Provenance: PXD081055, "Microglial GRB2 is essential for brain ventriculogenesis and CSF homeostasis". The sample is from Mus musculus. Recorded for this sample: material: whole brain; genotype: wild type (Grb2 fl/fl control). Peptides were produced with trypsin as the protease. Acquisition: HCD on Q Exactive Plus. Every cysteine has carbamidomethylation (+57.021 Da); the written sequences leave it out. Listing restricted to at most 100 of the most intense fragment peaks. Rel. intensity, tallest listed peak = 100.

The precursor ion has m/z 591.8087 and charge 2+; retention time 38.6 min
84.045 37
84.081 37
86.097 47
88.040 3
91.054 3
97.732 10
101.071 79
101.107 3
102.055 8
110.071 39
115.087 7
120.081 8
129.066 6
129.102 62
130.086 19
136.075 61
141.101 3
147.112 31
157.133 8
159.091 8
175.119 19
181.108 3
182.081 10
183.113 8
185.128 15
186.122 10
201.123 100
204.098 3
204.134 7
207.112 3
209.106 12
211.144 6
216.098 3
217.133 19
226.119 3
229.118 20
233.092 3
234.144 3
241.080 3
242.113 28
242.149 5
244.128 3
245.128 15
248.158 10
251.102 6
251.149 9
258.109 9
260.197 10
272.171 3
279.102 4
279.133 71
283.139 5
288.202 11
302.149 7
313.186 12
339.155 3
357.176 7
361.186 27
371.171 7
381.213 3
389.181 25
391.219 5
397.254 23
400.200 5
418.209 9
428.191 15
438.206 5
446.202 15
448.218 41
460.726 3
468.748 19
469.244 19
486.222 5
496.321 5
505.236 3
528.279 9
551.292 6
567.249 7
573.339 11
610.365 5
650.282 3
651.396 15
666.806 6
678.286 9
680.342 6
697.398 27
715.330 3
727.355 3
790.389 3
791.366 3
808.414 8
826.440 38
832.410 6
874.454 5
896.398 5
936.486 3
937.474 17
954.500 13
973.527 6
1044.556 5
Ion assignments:
84.045 → immonium E-H2O
84.081 → immonium K-NH3
86.097 → immonium L/I
88.040 → a1
101.071 → immonium Q
101.107 → immonium K
102.055 → immonium E
110.071 → immonium H
129.102 → y1-H2O
130.086 → y1-NH3
147.112 → y1
201.123 → a2
229.118 → b2
260.197 → y2
357.176 → b3
397.254 → y3
438.206 → int SNVH
468.748 → y8-H2O(2+)
469.244 → y8-NH3(2+)
486.222 → b4
496.321 → y4
610.365 → y5
697.398 → y6
826.440 → y7
936.486 → y8-H2O
937.474 → y8-NH3
954.500 → y8
Assignment: DLQESNVHLK (prob. 0.99)
Precursor error: -1.0 ppm
Share of listed intensity explained: 49%
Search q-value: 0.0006
Termini: one end was not made by the enzyme
Order taken from the database: D1-L2